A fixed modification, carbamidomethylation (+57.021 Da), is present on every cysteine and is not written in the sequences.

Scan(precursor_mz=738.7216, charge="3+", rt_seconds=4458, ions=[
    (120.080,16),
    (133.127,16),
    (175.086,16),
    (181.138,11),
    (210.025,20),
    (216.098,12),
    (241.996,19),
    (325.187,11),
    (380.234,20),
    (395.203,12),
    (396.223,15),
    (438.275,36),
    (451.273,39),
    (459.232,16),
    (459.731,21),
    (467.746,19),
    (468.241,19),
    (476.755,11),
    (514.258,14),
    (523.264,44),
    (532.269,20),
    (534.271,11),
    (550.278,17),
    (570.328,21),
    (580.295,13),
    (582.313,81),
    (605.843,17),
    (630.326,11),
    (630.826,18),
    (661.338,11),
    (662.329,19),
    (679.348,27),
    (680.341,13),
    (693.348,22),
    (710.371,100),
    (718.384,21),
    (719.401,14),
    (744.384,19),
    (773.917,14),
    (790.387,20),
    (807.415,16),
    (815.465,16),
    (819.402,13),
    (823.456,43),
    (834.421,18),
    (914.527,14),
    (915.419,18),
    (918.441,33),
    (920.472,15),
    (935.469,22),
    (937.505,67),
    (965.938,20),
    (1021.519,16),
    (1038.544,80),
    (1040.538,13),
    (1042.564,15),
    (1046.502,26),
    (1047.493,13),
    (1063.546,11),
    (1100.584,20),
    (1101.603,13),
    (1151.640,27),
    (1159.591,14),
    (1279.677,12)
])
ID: QTIAHQQQQLTNLQMAAQR(+6), almost certain, 99%
Error: -0.0 ppm | Explained intensity: 68% | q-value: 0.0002 | Protein's organism: Homo sapiens | Precursor neutral mass: 2213.143 Da | Residues whose order the peaks leave open: Q1-Q6, A17-Q18
Identified fragments:
y6	710.371
y5	582.313
y9	1038.544
y8	937.505
b9-H2O²⁺	523.264
y7	823.456
y4	451.273
b8-NH3	918.441
y10	1151.640
b6	679.348
b9-NH3	1046.502
b8	935.469
y6-NH3	693.348
b8-NH3²⁺	459.731
y3	380.234
b7-NH3	790.387
b9²⁺	532.269
b6-NH3	662.329
b8²⁺	468.241
b13-NH3²⁺	744.384
b11-NH3²⁺	630.826
y9-NH3	1021.519
b7	807.415
b8-H2O²⁺	459.232
b4-H2O	396.223
y8-NH3	920.472
b10-NH3	1159.591
b10-NH3²⁺	580.295
b7-H2O²⁺	395.203
TN internal	216.098
y11	1279.677
b9	1063.546
b5-NH3	534.271
b6-H2O	661.338
b11-H2O²⁺	630.326
b3-H2O	325.187
y1	181.138

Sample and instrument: The sample was taken from Homo sapiens. The study captures proteins bound to CGG repeat RNA inside cells to find regulators of repeat-associated non-AUG (RAN) translation in FXTAS. HEK293T cells were SILAC-labelled, with light cells expressing a PP7-tagged AUG-nLuc control RNA, medium cells a CGG100 repeat RNA and heavy cells a GGGGCC70 repeat RNA. Tagged RNAs were pulled down via FLAG-tagged PP7 coat protein under basal conditions or after thapsigargin-induced stress, in two independent experiments. The peptides come from proteins digested with trypsin. The mass spectrometer used was Orbitrap Fusion, with HCD as the fragmentation method.